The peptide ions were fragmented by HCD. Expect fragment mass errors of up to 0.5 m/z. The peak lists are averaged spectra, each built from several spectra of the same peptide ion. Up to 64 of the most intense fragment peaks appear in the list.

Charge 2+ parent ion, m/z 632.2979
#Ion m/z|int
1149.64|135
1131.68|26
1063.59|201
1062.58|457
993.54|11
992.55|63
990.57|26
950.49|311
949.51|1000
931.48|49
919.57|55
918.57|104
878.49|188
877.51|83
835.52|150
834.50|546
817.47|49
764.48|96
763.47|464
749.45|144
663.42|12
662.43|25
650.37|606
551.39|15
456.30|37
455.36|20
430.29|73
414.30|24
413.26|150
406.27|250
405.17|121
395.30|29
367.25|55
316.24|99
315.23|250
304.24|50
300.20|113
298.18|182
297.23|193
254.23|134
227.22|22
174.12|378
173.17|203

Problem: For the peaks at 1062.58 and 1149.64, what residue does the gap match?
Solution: The two peaks differ by 87.06; this matches serine (S), residue mass 87.03.

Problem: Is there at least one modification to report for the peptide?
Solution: Yes, the peptide has carbamidomethylation on C9.

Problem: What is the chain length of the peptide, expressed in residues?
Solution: Peptide length = 11 residues.

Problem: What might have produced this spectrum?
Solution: NSLDAIDEC(cam)VK
Confidence: 0.99

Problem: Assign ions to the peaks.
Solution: 174.12 a2; 297.23 b3-H2O; 315.23 b3; 406.27 y3; 413.26 b4-NH3; 414.30 b4-NH3 M+1; 430.29 b4; 650.37 y5; 763.47 y6; 764.48 y6 M+1; 817.47 y7-NH3; 834.50 y7; 835.52 y7 M+1; 931.48 y8-H2O; 949.51 y8; 950.49 y8 M+1; 990.57 a9; 1062.58 y9; 1063.59 y9 M+1; 1131.68 y10-H2O; 1149.64 y10

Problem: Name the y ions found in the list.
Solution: y3, y5, y6, y7, y8, y9 and y10.

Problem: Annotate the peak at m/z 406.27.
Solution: m/z 406.27 represents y3, namely the last 3 residues (CVK), charge 1+.